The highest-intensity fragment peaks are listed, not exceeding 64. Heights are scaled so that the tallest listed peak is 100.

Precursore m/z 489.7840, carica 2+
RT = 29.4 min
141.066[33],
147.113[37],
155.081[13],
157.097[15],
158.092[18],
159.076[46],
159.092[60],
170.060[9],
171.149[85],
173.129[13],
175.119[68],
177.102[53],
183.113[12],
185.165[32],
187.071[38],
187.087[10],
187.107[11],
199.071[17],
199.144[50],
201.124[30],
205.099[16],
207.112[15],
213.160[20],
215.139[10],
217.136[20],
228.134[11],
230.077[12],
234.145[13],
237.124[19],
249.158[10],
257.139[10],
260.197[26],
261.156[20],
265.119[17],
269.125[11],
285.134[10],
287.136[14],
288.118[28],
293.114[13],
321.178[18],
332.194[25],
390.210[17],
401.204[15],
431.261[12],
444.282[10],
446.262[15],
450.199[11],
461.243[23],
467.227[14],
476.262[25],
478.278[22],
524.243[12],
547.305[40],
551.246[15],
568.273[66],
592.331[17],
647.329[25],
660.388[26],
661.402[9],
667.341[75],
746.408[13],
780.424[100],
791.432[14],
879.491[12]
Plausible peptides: {"VVIVTYER": 0.99}
PTMs: none
Molecular formula: C45H75N11O13
Error: -1.2 ppm
Share of listed intensity explained: 34%
Bond coverage: 6 of 7
From protein: O-acetyl-ADP-ribose deacetylase MACROD1 (MMYC01_209948, A0A175VTH5)
Measured neutral mass: 977.553 Da
Stretches of unproven order: Y6-E7
Fragment ions: y1 at 175.119, y3 at 467.227, y4 at 568.273, y5 at 667.341, y6 at 780.424, y7 at 879.491, b2 at 199.144, y1-17 at 158.092, y2-17 at 287.136, y3-17 at 450.199, y4-17 at 551.246, a2 at 171.149
Looks chimeric with: GEMLTGELK, 2+, precursor 489.25. Ions: y1 at 147.113, b2 at 187.071, y2 at 260.197, y4 at 446.262, y5 at 547.305, y6 at 660.388, y7 at 791.432

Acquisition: Material from Madurella mycetomatis was analysed. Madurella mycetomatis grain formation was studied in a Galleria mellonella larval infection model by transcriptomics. Sample details: strain: MM55; material: mycelia; treatment: iron limitation; time: 7 days; medium: iron-deplete yeast nitrogen base with glucose and glutamine, pH 6.5; extract: SDS lysate, FASP tryptic digest. For digestion, trypsin was used. Instrument: Q Exactive, HCD.